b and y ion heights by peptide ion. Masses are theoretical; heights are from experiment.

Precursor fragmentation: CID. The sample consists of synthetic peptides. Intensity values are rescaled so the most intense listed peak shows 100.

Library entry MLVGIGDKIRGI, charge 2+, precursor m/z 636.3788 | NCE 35
<peaks>
189.123:1 <y2>
245.132:15 <b2>
344.200:7 <b3>
345.224:9 <y3>
351.219:1 <y6^2>
379.730:5 <y7^2>
401.222:11 <b4>
436.272:6 <y8^2>
458.309:14 <y4>
464.270:1 <b9^2>
464.782:31 <y9^2>
514.306:100 <b5>
514.317:100 <y10^2>
542.321:21 <b10^2>
570.832:27 <b11^2>
570.859:27 <y11^2>
571.327:8 <b6>
586.404:27 <y5>
686.354:5 <b7>
701.430:11 <y6>
758.452:77 <y7>
814.449:2 <b8>
871.536:10 <y8>
927.533:6 <b9>
928.557:45 <y9>
1027.626:20 <y10>
1083.634:1 <b10>
1140.656:1 <b11>
1140.710:1 <y11>
</peaks>

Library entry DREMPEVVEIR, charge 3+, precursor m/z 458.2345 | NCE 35
<peaks>
175.119:3 <y1>
201.093:2 <b3^2>
209.126:1 <y3^2>
258.661:32 <y4^2>
266.613:1 <b4^2>
272.135:1 <b2>
288.203:18 <y2>
308.195:33 <y5^2>
315.139:8 <b5^2>
372.716:1 <y6^2>
379.661:42 <b6^2>
401.178:4 <b3>
417.246:56 <y3>
421.243:35 <y7^2>
429.195:100 <b7^2>
478.729:44 <b8^2>
486.763:1 <y8^2>
516.314:93 <y4>
532.218:33 <b4>
543.250:17 <b9^2>
551.284:1 <y9^2>
599.792:2 <b10^2>
615.382:31 <y5>
629.271:1 <b5>
629.335:1 <y10^2>
744.425:4 <y6>
758.314:34 <b6>
841.478:1 <y7>
857.382:21 <b7>
956.451:1 <b8>
</peaks>

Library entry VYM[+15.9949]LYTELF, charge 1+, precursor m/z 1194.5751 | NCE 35
<peaks>
410.174:1 <b3>
509.261:1 <y4>
523.258:4 <b4>
672.324:1 <y5>
686.322:15 <b5>
785.408:2 <y6>
787.370:6 <b6>
916.412:40 <b7>
932.443:1 <y7>
1029.496:100 <b8>
</peaks>

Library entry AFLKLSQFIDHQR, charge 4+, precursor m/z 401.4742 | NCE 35
<peaks>
147.417:1 <y3^3>
152.092:1 <y2^2>
175.119:1 <y1>
219.113:7 <b2>
220.622:2 <y3^2>
223.454:1 <y5^3>
272.477:1 <y6^3>
278.135:1 <y4^2>
287.192:1 <b5^2>
303.178:1 <y2>
315.163:1 <y7^3>
330.708:1 <b6^2>
332.197:1 <b3>
334.677:1 <y5^2>
344.174:1 <y8^3>
381.868:1 <y9^3>
408.212:1 <y6^2>
424.567:5 <y10^3>
434.240:1 <b11^3>
440.236:1 <y3>
460.292:1 <b4>
462.261:100 <y11^3>
468.271:1 <b8^2>
472.241:1 <y7^2>
476.926:1 <b12^3>
511.284:14 <y12^3>
515.757:1 <y8^2>
555.263:1 <y4>
572.299:6 <y9^2>
573.376:2 <b5>
582.327:1 <b10^2>
636.346:1 <y10^2>
650.856:1 <b11^2>
660.408:1 <b6>
668.347:1 <y5>
692.888:1 <y11^2>
788.466:1 <b7>
815.416:1 <y6>
935.535:1 <b8>
</peaks>

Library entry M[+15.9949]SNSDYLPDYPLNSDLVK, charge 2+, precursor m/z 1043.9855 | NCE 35
<peaks>
359.265:1 <y3>
436.150:1 <b4>
474.292:2 <y4>
551.177:2 <b5>
561.324:2 <y5>
582.301:1 <y10^2>
630.827:4 <y11^2>
675.367:3 <y6>
687.369:1 <y12^2>
714.240:3 <b6>
768.901:1 <y13^2>
788.451:1 <y7>
826.414:1 <y14^2>
827.324:21 <b7>
885.504:27 <y8>
924.377:2 <b8>
926.952:1 <y16^2>
970.468:2 <y17^2>
1048.567:2 <y9>
1163.594:3 <y10>
1202.467:10 <b10>
1260.647:100 <y11>
1299.520:1 <b11>
1373.731:17 <y12>
1412.604:3 <b12>
1526.647:1 <b13>
1536.794:2 <y13>
1613.679:1 <b14>
1651.821:1 <y14>
1728.706:1 <b15>
1738.853:1 <y15>
1841.790:1 <b16>
1852.896:1 <y16>
1940.858:1 <b17>
</peaks>

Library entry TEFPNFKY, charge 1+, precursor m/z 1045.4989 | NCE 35
<peaks>
310.176:2 <y2>
378.166:2 <b3>
457.245:6 <y3>
475.219:1 <b4>
571.287:7 <y4>
589.262:8 <b5>
668.340:75 <y5>
736.330:45 <b6>
815.409:100 <y6>
864.425:12 <b7>
944.451:1 <y7>
</peaks>

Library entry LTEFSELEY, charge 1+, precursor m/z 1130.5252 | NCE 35
<peaks>
344.182:1 <b3>
424.208:2 <y3>
491.250:3 <b4>
553.250:1 <y4>
578.282:4 <b5>
640.282:4 <y5>
707.325:21 <b6>
787.351:5 <y6>
820.409:38 <b7>
916.393:4 <y7>
949.451:100 <b8>
1017.441:1 <y8>
</peaks>

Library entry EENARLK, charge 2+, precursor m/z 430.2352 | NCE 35
<peaks>
147.113:27 <y1>
244.171:10 <y4^2>
259.092:18 <b2>
260.197:22 <y2>
301.193:54 <y5^2>
357.182:33 <b6^2>
365.714:60 <y6^2>
416.298:40 <y3>
444.173:2 <b4>
487.335:59 <y4>
600.274:11 <b5>
601.378:100 <y5>
713.358:53 <b6>
730.421:11 <y6>
</peaks>

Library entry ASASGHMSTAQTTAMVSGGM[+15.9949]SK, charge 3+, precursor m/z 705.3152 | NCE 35
<peaks>
234.145:2 <y2>
256.117:1 <b6^2>
317.146:3 <b4>
341.165:1 <y7^2>
365.153:1 <b8^2>
374.167:4 <b5>
381.180:9 <y3>
406.686:5 <y8^2>
415.677:1 <b9^2>
438.202:19 <y4>
442.204:8 <y9^2>
451.195:1 <b10^2>
492.728:6 <y10^2>
495.223:83 <y5>
511.226:2 <b6>
515.225:8 <b11^2>
543.252:6 <y11^2>
565.748:9 <b12^2>
582.255:86 <y6>
607.281:31 <y12^2>
616.272:16 <b13^2>
642.266:1 <b7>
642.800:66 <y13^2>
651.791:47 <b14^2>
681.324:53 <y7>
693.324:88 <y14^2>
717.311:21 <b15^2>
729.298:2 <b8>
766.845:78 <b16^2>
802.360:3 <y16^2>
810.361:100 <b17^2>
812.364:70 <y8>
830.346:16 <b9>
838.872:12 <b18^2>
867.383:24 <b19^2>
883.401:30 <y9>
899.400:3 <y18^2>
901.383:7 <b10>
940.900:44 <b20^2>
942.916:3 <y19^2>
978.435:4 <y20^2>
984.416:21 <b21^2>
984.449:21 <y10>
1029.442:4 <b11>
1085.497:6 <y11>
1130.490:5 <b12>
1213.555:1 <y12>
1231.537:3 <b13>
1284.592:1 <y13>
1302.574:1 <b14>
</peaks>